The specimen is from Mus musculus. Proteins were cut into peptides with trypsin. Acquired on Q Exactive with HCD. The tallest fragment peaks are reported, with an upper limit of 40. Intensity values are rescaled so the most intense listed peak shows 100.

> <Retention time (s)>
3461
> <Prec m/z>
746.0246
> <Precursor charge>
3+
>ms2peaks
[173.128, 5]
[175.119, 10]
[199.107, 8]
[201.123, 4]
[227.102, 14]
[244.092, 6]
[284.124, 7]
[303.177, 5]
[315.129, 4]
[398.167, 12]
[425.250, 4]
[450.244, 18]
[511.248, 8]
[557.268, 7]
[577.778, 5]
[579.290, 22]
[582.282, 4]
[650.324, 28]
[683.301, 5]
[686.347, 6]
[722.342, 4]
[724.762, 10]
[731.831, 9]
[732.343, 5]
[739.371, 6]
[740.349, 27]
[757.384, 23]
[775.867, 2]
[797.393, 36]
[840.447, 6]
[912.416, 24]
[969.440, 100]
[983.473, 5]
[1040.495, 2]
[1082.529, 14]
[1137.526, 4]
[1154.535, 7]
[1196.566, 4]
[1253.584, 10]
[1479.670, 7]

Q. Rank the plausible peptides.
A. LSK[+114.0429]NEAPEGNLGDFAEFQR
Assignment confidence: 0.99
Also possible: -

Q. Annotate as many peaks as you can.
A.
173.128	a2
175.119	y1
199.107	internal PE-CO
201.123	b2
227.102	internal PE
244.092	internal NE
284.124	internal PEG
303.177	y2
315.129	internal NEA
398.167	internal PEGN
425.250	b3-H2O
450.244	y3
511.248	internal PEGNL
557.268	internal K[+114.0429]NEA
577.778	b10++
579.290	y4
650.324	y5
683.301	y12-NH3++
686.347	b5
731.831	y13-NH3++
739.371	b6-H2O
740.349	y13++
757.384	b6
775.867	y14++
797.393	y6
912.416	y7
969.440	y8
983.473	b8
1040.495	b9
1082.529	y9
1137.526	b10-NH3
1154.535	b10
1196.566	y10
1253.584	y11
1479.670	y13

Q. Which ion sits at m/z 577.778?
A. The m/z 577.778 peak is b10++, meaning the first 10 residues (LSKNEAPEGN), charge 2+.

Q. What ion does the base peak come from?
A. The peak at m/z 969.440 belongs to y8, i.e. the last 8 residues (GDFAEFQR), charge 1+.

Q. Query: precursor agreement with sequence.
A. The m/z calculates to 746.0258, so the error is -1.6 ppm.